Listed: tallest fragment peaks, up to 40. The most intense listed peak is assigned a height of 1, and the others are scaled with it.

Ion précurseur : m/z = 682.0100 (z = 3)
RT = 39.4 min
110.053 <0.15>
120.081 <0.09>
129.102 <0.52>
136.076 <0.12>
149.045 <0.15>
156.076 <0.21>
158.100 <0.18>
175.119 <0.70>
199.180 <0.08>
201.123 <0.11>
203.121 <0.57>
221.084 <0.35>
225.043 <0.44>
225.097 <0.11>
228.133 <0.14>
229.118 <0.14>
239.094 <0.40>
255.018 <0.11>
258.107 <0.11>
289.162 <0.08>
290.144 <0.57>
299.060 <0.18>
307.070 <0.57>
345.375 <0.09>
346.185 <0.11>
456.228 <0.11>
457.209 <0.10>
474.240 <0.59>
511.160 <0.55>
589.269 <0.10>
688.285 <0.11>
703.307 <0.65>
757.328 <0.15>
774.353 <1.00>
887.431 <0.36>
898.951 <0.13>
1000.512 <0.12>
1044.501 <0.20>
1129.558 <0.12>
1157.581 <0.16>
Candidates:
1. [Carbamyl]-GVFQQGRVEILANDQGNR	probable, 90%
Mods: carbamylation on the N-terminus
Calculated mass: 2043.0246 Da
Precursor error: -8.0 ppm
Share of listed intensity explained: 40%
Cleavages seen: 10 of 17
Observed mass: 2043.008 Da
Order not shown by the fragments: G1-V8
Peaks accounted for: {"imm(F)": 120.081, "y1": 175.119, "y2": 289.162, "y3": 346.185, "y4-H2O": 456.228, "y4-NH3": 457.209, "y4": 474.240, "y5": 589.269, "y6": 703.307, "y7-NH3": 757.328, "y7": 774.353, "y8": 887.431, "y9": 1000.512, "y10": 1129.558}

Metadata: Origin (species): Homo sapiens. Fragmentation technique: HCD.